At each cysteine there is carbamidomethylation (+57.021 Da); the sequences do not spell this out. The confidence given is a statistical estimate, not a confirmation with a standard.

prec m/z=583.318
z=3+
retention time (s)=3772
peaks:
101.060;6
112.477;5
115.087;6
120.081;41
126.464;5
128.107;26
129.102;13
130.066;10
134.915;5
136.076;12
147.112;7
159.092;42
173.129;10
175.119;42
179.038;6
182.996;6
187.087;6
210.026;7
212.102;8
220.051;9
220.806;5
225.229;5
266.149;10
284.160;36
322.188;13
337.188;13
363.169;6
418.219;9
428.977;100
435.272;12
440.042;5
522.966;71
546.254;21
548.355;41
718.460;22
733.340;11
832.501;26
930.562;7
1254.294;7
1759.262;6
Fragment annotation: 175.119 -> y1, 322.188 -> y2, 435.272 -> y3, 548.355 -> y4, 718.460 -> y6, 832.501 -> y7, 284.160 -> b2, 546.254 -> b4, 266.149 -> b2-H2O, 128.107 -> a1, 212.102 -> internal-PN, 120.081 -> F immonium
Potential peptides:
1) (+42.01)-LQFDVSSPNGILLFR (99%)
Mods: acetylation on the N-terminus; Explained intensity: 43%; Cleavages seen: 8 of 14; From protein: Exportin-7 (XPO7, Q9UIA9); Protein positions: 786-800; Organism: Homo sapiens; Residues whose order the peaks leave open: L1-Q2, F3-D4, V5-P8, G10-I11

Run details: The sample was obtained from Homo sapiens. Recorded for this sample: material: ejaculated spermatozoa. enzyme=trypsin. The peptide ions were fragmented by HCD.